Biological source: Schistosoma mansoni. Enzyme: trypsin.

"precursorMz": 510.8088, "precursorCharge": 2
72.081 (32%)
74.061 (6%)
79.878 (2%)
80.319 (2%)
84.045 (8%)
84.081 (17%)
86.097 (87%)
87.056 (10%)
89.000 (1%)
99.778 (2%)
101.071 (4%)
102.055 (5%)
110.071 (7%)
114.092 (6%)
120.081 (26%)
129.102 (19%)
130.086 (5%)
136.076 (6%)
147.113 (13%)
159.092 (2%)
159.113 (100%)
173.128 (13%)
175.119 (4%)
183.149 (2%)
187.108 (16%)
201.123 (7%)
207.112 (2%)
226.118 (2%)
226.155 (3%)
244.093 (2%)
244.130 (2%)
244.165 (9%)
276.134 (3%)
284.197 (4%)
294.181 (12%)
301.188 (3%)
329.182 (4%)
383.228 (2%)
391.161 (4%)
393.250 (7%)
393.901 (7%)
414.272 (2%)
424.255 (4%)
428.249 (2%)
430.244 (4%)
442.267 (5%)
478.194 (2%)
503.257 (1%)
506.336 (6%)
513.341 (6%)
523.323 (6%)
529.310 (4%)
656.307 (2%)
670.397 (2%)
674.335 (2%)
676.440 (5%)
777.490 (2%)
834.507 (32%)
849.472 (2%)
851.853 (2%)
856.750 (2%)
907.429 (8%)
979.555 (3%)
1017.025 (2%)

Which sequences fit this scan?
SVGTGILVFK [99%]

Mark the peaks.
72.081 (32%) [imm V]
74.061 (6%) [imm T]
79.878 (2%) [unassigned]
80.319 (2%) [unassigned]
84.045 (8%) [unassigned]
84.081 (17%) [imm K-NH3]
86.097 (87%) [imm L/I]
87.056 (10%) [unassigned]
89.000 (1%) [unassigned]
99.778 (2%) [unassigned]
101.071 (4%) [unassigned]
102.055 (5%) [unassigned]
110.071 (7%) [unassigned]
114.092 (6%) [unassigned]
120.081 (26%) [imm F]
129.102 (19%) [y1-H2O]
130.086 (5%) [y1-NH3]
136.076 (6%) [unassigned]
147.113 (13%) [y1]
159.092 (2%) [unassigned]
159.113 (100%) [a2]
173.128 (13%) [unassigned]
175.119 (4%) [unassigned]
183.149 (2%) [unassigned]
187.108 (16%) [b2]
201.123 (7%) [unassigned]
207.112 (2%) [unassigned]
226.118 (2%) [b3-H2O]
226.155 (3%) [unassigned]
244.093 (2%) [unassigned]
244.130 (2%) [b3]
244.165 (9%) [unassigned]
276.134 (3%) [unassigned]
284.197 (4%) [int. GIL]
294.181 (12%) [y2]
301.188 (3%) [unassigned]
329.182 (4%) [int. GTGI]
383.228 (2%) [unassigned]
391.161 (4%) [unassigned]
393.250 (7%) [y3]
393.901 (7%) [unassigned]
414.272 (2%) [unassigned]
424.255 (4%) [unassigned]
428.249 (2%) [unassigned]
430.244 (4%) [unassigned]
442.267 (5%) [unassigned]
478.194 (2%) [unassigned]
503.257 (1%) [unassigned]
506.336 (6%) [y4]
513.341 (6%) [unassigned]
523.323 (6%) [unassigned]
529.310 (4%) [unassigned]
656.307 (2%) [unassigned]
670.397 (2%) [unassigned]
674.335 (2%) [unassigned]
676.440 (5%) [y6]
777.490 (2%) [y7]
834.507 (32%) [y8]
849.472 (2%) [unassigned]
851.853 (2%) [unassigned]
856.750 (2%) [unassigned]
907.429 (8%) [unassigned]
979.555 (3%) [unassigned]
1017.025 (2%) [unassigned]

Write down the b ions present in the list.
b2 and b3.

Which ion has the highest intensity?
m/z 159.113 is due to a2, that is, the first 2 residues (SV), charge 1+, minus CO.